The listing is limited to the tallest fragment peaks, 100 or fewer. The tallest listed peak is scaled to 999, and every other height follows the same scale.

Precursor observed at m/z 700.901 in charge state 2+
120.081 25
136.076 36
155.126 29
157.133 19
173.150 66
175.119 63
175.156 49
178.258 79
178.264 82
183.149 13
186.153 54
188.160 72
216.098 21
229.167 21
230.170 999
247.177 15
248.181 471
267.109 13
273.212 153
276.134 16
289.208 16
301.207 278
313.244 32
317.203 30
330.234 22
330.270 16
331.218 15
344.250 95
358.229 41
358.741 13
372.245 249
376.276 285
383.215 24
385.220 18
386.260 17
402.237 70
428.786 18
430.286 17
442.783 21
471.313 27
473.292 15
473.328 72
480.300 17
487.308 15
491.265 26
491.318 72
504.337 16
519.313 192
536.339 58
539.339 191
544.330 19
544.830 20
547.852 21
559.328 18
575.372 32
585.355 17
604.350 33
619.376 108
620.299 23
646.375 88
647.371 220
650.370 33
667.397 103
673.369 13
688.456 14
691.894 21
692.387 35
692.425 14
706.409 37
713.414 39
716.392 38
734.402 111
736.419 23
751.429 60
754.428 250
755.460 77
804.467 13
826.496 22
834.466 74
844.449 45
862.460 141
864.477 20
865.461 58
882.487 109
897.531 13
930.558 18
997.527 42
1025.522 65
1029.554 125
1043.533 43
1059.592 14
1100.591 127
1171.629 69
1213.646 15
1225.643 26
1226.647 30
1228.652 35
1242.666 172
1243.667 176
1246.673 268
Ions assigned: y1 +K(+229.16) (376.276), y2 +Y (539.339), y3 +Q (667.397), y4 +S (754.428), y5 +Q (882.487), y6 +F (1029.554), y7 +A (1100.591), b1 +(+229.16)-A (301.207), b2 +A (372.245), b3 +F (519.313), b4 +Q (647.371), b5 +S (734.402), b6 +Q (862.460), b7 +Y (1025.522), y3-NH3 (650.370), y4-H2O (736.419), y5-H2O (864.477), y5-NH3 (865.461), b5-H2O (716.392), b6-H2O (844.449), a1 (273.212), a2 (344.250), a3 (491.318), a4 (619.376), a5 (706.409), a6 (834.466), a7 (997.527), parent-H2O++ (691.894), parent-NH3++ (692.387), int(QS) (216.098), int(FQ) (276.134), imm(F) (120.081), imm(Y) (136.076), whole tag (230.170)
Suggested sequence: (+229.16)-AAFQSQYK(+229.16) [secure, 99%]
Modified residues: a TMT 6/10/11-plex tag on the N-terminus and a TMT 6/10/11-plex tag on K8 | Elemental formula: C59[13C]8H103N13[15N]2O17 | Calculated mass: 1399.7865 Da | Species: Cricetulus griseus | Order not fixed by the main ion series: none

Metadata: Sampled organism(s): Cricetulus griseus. Experimental condition: tmt channels: CHO-K1-IgG cells, CHL-YN-IgG cells, lung tissue (triplicates); fraction: 12. Protein digestion was performed with trypsin. Instrument = Orbitrap Fusion Lumos; fragmentation = HCD.